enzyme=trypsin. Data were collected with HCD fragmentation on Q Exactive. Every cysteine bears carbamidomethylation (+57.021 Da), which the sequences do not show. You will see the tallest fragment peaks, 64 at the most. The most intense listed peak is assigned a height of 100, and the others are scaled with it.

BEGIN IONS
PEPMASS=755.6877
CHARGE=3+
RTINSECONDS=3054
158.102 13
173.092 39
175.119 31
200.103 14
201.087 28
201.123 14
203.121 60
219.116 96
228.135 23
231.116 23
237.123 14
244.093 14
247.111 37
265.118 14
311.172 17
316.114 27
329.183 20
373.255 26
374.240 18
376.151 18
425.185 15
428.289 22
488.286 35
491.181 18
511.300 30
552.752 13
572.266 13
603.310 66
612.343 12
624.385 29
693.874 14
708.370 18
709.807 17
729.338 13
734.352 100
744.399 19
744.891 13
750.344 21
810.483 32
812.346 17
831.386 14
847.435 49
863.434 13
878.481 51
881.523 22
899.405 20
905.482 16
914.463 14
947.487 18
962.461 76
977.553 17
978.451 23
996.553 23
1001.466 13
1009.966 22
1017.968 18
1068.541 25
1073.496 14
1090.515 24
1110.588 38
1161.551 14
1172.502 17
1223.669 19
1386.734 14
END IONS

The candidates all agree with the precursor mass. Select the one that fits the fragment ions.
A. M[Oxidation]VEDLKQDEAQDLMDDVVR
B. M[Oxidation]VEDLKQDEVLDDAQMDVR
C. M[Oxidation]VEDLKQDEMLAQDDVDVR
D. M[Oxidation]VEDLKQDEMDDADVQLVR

A, sequence M[Oxidation]VEDLKQDEAQDLMDDVVR. b and y ions matched to peaks: 16 for A, 8 for B, 10 for C and 8 for D.

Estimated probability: 99%
Explained peaks:
175.12 → y1
373.26 → y3
488.29 → y4
603.31 → y5
734.35 → y6
847.44 → y7
962.46 → y8
1090.52 → y9
1161.55 → y10
831.39 → y14²⁺
1009.97 → y17²⁺
247.11 → b2
376.15 → b3
491.18 → b4
552.75 → b9²⁺
709.81 → b12²⁺
1073.50 → y9-NH3
1001.47 → y17-NH3²⁺
219.12 → a2
173.09 → internal EA-CO
200.10 → internal AQ
201.09 → internal EA
244.09 → internal QD
316.11 → internal DEA